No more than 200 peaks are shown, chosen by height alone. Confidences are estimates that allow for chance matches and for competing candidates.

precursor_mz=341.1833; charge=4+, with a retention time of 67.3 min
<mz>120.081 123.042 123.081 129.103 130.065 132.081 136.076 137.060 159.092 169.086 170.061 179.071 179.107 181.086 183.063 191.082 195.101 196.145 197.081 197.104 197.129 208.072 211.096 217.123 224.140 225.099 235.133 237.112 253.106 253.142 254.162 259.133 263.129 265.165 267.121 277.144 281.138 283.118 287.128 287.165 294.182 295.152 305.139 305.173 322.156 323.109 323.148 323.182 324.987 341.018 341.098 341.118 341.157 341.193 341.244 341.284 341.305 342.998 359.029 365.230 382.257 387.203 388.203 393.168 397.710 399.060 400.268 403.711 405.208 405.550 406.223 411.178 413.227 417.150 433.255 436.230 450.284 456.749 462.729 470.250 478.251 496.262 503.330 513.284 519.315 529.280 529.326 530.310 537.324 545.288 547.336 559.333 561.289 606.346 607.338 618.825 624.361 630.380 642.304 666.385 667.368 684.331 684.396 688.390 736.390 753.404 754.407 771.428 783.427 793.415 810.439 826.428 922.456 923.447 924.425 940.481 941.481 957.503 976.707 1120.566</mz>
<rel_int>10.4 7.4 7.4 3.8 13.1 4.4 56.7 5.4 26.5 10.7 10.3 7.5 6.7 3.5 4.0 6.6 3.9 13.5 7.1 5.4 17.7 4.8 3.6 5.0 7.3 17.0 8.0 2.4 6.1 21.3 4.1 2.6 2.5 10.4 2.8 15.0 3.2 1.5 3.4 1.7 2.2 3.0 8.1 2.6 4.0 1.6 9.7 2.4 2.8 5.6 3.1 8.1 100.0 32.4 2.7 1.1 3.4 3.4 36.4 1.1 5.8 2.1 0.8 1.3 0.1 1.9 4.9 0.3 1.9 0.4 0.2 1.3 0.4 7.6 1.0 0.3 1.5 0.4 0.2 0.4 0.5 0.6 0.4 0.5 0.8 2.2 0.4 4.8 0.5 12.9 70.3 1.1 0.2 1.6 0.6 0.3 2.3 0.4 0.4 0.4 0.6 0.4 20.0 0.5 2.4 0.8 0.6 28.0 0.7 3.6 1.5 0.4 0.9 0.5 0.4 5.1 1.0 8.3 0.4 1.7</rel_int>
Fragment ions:
* 294.182 = y2 +KF
* 450.284 = y3 +R
* 547.336 = y4 +P
* 684.396 = y5 +H
* 771.428 = y6 +S
* 957.503 = y7 +W
* 1120.566 = y8 +Y
* 433.255 = y3-NH3
* 529.326 = y4-H2O
* 530.310 = y4-NH3
* 667.368 = y5-NH3
* 940.481 = y7-NH3
* 470.250 = y7-H2O²⁺
* 224.140 = b2-H2O
* 387.203 = b3-H2O
* 382.257 = internal PRK
* 393.168 = internal WSH-H2O
* 411.178 = internal WSH
* 478.251 = internal SHPR
* 519.315 = internal HPRK
* 120.081 = imm F
* 136.076 = imm Y
* 159.092 = imm W
* 388.203 = b3-H2O iso1
* 941.481 = y7-NH3 iso1
Putative IDs:
1) QLYWSHPRKF, 99%
Modifications: none | Monoisotopic mass: 1360.7040 Da | From protein: Small ribosomal subunit protein uS14 (RPS29, P62273) | Location: 5-14 | Precursor neutral mass: 1360.704 Da | Residues whose order the peaks leave open: Q1-L2, K9-F10

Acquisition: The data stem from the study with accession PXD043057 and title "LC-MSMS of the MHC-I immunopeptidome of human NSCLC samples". Species: Homo sapiens. Sample conditions: material: lung tumor tissue; clinical group: non-small cell lung carcinoma; extract: MHC class I immunoprecipitation (W6/32), eluted peptides. No protease step here; the peptides were measured undigested. The instrument used was orbitrap.